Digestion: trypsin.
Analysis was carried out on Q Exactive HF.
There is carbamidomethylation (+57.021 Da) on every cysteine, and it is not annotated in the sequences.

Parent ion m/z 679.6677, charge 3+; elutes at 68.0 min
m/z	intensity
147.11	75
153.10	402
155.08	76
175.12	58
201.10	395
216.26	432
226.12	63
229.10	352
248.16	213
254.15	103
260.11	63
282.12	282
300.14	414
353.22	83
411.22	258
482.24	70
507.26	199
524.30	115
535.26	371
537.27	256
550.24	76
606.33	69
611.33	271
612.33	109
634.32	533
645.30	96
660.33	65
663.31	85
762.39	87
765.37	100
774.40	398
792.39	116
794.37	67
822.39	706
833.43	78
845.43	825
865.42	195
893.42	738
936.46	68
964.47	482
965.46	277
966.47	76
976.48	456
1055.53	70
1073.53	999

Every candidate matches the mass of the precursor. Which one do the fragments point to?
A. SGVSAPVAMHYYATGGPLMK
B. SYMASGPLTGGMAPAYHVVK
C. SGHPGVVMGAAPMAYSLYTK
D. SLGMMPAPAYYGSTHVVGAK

The answer is C. Number of matched b and y ions: 1 for A, 2 for B, 17 for C and 1 for D.

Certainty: very high, 99%
Peaks accounted for:
- y1, 147.11
- int. PG, 155.08
- int. PM-28, 201.10
- int. PM, 229.10
- y2, 248.16
- int. PGV, 254.15
- int. MGA, 260.11
- b3, 282.12
- int. APM, 300.14
- int. PGVV, 353.22
- y3, 411.22
- a6, 507.26
- y4, 524.30
- b6, 535.26
- y9^2, 537.27
- a7, 606.33
- y5, 611.33
- b7, 634.32
- int. PMAYSL, 663.31
- b8, 765.37
- y6, 774.40
- y15-18^2, 792.39
- b9, 822.39
- y7, 845.43
- b10, 893.42
- b11, 964.47
- y19-18^2, 966.47
- y8, 976.48
- y9-18, 1055.53
- y9, 1073.53